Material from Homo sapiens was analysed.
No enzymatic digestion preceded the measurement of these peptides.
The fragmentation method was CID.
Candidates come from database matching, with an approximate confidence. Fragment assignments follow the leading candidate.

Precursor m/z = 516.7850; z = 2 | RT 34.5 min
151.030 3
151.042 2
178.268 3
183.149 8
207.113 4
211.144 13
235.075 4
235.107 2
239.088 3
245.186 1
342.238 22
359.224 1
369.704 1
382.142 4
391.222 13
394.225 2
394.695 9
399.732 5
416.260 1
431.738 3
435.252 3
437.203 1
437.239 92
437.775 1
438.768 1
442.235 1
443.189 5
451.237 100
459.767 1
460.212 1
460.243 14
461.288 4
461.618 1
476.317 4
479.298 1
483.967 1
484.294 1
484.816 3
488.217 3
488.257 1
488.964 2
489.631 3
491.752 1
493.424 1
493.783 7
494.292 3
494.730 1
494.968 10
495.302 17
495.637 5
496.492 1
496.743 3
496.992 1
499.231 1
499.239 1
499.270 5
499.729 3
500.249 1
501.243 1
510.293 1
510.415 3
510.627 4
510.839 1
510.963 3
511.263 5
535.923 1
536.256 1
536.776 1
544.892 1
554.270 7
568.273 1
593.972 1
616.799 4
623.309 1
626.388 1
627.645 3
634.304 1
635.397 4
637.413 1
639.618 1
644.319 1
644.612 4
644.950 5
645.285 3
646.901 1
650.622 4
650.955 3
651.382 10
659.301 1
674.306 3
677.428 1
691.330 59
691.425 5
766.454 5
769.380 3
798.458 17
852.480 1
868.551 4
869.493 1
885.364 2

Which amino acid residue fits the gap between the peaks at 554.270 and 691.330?
Observed difference: 137.060. Matching residue: histidine (H). Residue mass: 137.059.

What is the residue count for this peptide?
The peptide is 8 residues long.

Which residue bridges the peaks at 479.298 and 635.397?
The spacing of 156.099 matches arginine (R), whose residue mass is 156.101.

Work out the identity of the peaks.
internal PL-28 183.149
a2 207.113
internal PL 211.144
b2 235.107
y2 245.186
y3 342.238
y6-17^2 391.222
b6^2 394.695
y6^2 399.732
y7^2 435.252
b7-18^2 442.235
b7^2 451.237
y4-18 461.288
y4 479.298
b4-18 536.256
b4 554.270
y5 635.397
b5-17 674.306
b5 691.330
y6 798.458
y7 869.493

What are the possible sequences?
YAYRHPLI
Estimated probability: 99%
Runners-up: none in contention

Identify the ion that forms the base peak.
m/z 451.237: b7^2, the first 7 residues (YAYRHPL), charge 2+.

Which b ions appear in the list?
b2, b4, b5, b6 and b7.

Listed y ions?
y2, y3, y4, y5, y6 and y7.

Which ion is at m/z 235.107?
It is b2 at m/z 235.107: the first 2 residues (YA), charge 1+.